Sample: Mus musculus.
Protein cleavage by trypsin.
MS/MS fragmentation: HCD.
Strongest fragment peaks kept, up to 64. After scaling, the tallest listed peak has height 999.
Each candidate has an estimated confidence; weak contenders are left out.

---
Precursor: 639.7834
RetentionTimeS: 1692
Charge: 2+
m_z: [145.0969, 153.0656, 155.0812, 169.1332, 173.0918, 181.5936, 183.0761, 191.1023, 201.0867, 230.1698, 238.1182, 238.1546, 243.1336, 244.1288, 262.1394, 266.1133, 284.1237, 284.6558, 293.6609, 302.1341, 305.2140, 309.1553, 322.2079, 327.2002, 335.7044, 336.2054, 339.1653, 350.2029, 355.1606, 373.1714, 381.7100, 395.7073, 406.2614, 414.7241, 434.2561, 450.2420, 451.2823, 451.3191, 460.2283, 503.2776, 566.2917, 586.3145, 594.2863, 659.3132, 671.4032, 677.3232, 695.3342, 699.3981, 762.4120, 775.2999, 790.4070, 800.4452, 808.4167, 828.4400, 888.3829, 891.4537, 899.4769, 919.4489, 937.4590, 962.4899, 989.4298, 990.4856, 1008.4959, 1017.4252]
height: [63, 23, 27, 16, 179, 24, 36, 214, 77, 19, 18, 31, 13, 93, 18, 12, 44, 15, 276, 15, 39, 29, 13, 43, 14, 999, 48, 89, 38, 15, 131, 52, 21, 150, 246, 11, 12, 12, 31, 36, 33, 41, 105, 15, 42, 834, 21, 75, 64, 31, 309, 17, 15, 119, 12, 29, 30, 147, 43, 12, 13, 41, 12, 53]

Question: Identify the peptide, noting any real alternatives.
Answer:
1. (tmtpro)-EC(cam)T(ph)IEATA (confidence 99%)

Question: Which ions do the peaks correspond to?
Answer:
173.09  y2-H2O
183.08  EA-H2O internal
191.10  y2
201.09  EA internal
243.13  IE internal
244.13  y3-H2O
262.14  y3
284.12  EAT-H2O internal
302.13  EAT internal
305.21  intact tag
373.17  y4-H2O
406.26  a1
434.26  b1
566.29  a2
594.29  b2
677.32  b3-H3PO4
775.30  b3
790.41  b4-H3PO4
888.38  b4
919.45  b5-H3PO4
989.43  a5
990.49  b6-H3PO4
1017.43  b5

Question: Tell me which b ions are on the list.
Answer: b1, b2, b3, b4 and b5.

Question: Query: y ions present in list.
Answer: y2 and y3.

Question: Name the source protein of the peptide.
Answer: CCHC-type zinc finger nucleic acid binding protein (Cnbp, P53996), residues 171 to 178.